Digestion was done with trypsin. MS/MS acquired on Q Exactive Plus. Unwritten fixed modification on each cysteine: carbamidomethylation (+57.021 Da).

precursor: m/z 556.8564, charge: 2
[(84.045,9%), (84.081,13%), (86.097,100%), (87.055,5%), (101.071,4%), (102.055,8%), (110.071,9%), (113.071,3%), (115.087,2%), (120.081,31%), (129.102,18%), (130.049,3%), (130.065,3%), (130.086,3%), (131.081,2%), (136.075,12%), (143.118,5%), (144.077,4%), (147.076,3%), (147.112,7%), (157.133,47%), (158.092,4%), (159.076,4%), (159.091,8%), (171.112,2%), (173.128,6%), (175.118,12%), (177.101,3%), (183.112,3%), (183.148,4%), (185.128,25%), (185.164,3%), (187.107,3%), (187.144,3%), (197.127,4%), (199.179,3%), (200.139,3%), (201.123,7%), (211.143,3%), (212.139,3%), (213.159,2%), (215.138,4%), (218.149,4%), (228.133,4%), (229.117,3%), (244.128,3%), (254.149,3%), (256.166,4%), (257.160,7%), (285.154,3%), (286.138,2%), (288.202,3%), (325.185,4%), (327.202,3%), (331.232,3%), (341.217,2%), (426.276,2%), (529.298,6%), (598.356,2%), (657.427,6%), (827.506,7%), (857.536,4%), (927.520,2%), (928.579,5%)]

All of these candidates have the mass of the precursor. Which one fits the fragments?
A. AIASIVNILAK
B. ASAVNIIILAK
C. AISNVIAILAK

A
Matched b and y ions stand at 8 for A, 4 for B and 6 for C.

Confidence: 0.99
Ion assignments:
86.097 immonium L/I
157.133 a(2)
185.128 b(2)
129.102 y(1)-H2O
84.081 immonium K-NH3
201.123 y(2)-NH3
147.112 y(1)
657.427 y(6)
928.579 y(9)
87.055 immonium N
256.166 b(3)
159.076 int AS
228.133 int NI
857.536 y(8)
218.149 y(2)
325.185 b(4)-H2O
130.086 y(1)-NH3
331.232 y(3)
327.202 int IVN
200.139 y(2)-H2O
185.164 int IV-CO
131.081 int AS-CO
341.217 int NIL
213.159 int IV